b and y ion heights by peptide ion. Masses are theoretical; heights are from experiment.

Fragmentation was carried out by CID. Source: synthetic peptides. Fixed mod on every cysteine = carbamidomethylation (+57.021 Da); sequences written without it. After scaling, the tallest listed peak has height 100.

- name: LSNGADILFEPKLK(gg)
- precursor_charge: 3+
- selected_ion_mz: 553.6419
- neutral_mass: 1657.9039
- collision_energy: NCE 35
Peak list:
mass=201.123;height=7 <b2>, mass=261.156;height=8 <y1>, mass=300.197;height=19 <y4++>, mass=315.166;height=1 <b3>, mass=364.719;height=1 <y5++>,
mass=372.188;height=2 <b4>, mass=374.240;height=3 <y2>, mass=438.253;height=19 <y6++>, mass=443.225;height=4 <b5>, mass=494.795;height=8 <y7++>,
mass=502.335;height=5 <y3>, mass=558.252;height=2 <b6>, mass=599.388;height=100 <y4>, mass=608.850;height=3 <y9++>, mass=644.369;height=3 <y10++>,
mass=671.336;height=21 <b7>, mass=672.880;height=12 <y11++>, mass=699.885;height=11 <b13++>, mass=728.430;height=22 <y5>, mass=729.901;height=44 <y12++>,
mass=773.417;height=38 <y13++>, mass=784.420;height=30 <b8>, mass=875.499;height=24 <y6>, mass=931.488;height=7 <b9>, mass=988.583;height=2 <y7>,
mass=1060.531;height=3 <b10>
END

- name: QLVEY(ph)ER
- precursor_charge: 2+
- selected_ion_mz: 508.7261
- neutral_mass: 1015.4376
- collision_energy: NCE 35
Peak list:
mass=175.119;height=3 <y1>, mass=242.150;height=10 <b2>, mass=304.162;height=13 <y2>, mass=338.621;height=4 <y4++>, mass=341.218;height=8 <b3>,
mass=388.155;height=86 <y5++>, mass=444.697;height=10 <y6++>, mass=470.261;height=4 <b4>, mass=547.191;height=52 <y3>, mass=676.234;height=100 <y4>,
mass=775.302;height=33 <y5>, mass=842.333;height=2 <b6>, mass=888.386;height=2 <y6>
END

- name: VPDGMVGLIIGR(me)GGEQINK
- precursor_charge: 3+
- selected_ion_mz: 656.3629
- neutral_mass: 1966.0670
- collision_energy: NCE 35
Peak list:
mass=500.217;height=9 <b5>, mass=502.298;height=3 <y4>, mass=543.307;height=6 <y10++>, mass=599.286;height=12 <b6>, mass=599.849;height=6 <y11++>,
mass=611.852;height=6 <b12++>, mass=684.902;height=56 <y13++>, mass=733.395;height=6 <b15++>, mass=734.436;height=47 <y14++>, mass=797.424;height=6 <b16++>,
mass=799.956;height=9 <y15++>, mass=828.467;height=41 <y16++>, mass=853.967;height=9 <b17++>, mass=882.475;height=12 <b9>, mass=885.980;height=100 <y17++>,
mass=910.988;height=6 <b18++>, mass=934.507;height=15 <y18++>
END